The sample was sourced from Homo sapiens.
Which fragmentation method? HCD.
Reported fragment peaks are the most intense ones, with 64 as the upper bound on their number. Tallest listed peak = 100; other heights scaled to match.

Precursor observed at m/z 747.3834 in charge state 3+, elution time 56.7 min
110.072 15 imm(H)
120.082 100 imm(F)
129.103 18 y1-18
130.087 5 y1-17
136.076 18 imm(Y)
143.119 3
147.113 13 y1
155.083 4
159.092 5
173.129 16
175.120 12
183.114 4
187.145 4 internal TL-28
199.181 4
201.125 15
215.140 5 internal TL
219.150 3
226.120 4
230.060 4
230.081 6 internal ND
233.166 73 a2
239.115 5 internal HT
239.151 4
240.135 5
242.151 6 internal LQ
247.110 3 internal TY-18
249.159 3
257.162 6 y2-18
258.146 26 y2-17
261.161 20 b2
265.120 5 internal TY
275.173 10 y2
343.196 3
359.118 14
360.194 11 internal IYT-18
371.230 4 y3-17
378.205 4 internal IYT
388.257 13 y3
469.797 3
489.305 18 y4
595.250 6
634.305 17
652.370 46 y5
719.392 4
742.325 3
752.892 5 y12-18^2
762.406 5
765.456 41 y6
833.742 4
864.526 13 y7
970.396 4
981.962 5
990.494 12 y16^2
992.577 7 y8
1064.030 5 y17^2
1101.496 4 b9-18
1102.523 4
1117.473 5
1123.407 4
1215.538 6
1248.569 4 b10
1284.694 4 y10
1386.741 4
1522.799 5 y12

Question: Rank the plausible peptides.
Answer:
#1 LFNDEVHTYEQVIYTLQK, 0.99

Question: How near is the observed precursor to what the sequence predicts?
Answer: The expected m/z is 747.3793, making the error +5.5 ppm.

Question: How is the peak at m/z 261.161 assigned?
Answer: Ion: b2. m/z: 261.161. Corresponds to the first 2 residues (LF), charge 1+.